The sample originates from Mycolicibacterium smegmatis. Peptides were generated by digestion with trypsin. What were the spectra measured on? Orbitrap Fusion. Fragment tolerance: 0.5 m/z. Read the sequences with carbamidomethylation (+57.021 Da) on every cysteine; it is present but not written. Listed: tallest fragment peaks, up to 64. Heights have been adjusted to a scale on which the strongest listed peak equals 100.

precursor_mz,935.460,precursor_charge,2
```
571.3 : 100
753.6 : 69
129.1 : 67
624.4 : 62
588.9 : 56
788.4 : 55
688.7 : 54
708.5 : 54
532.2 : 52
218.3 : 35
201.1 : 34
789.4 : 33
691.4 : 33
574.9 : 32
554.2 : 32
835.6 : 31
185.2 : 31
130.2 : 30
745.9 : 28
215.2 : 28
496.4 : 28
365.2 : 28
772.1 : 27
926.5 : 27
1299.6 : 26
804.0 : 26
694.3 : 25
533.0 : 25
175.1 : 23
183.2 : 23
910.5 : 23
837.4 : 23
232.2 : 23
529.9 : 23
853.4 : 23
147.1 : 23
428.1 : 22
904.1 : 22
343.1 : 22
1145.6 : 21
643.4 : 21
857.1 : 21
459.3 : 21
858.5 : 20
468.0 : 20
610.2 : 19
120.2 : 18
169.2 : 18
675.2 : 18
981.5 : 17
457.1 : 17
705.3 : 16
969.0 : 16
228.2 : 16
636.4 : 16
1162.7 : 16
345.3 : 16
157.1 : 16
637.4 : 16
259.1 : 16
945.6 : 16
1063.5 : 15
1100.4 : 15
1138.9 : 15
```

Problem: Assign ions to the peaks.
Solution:
y1 147.1
y2 218.3
y3 365.2
y6 694.3
y10 1162.7
y11 1299.6
b2 343.1
b4 571.3
b5 708.5
b8 1063.5
b8 2+ 532.2
b9 2+ 588.9
b10 2+ 624.4
b12 2+ 753.6
y2-NH3 201.1
y10-NH3 1145.6
b4-NH3 554.2
b5-NH3 691.4
b6-NH3 788.4
a1 129.1
precursor-H2O 2+ 926.5
imm(F) 120.2
b6-NH3 isotope 789.4

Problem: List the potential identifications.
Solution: RWLDHPEELAEEFAK (99%)

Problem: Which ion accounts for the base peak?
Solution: The ion at m/z 571.3 is b4, corresponding to the first 4 residues (RWLD), charge 1+.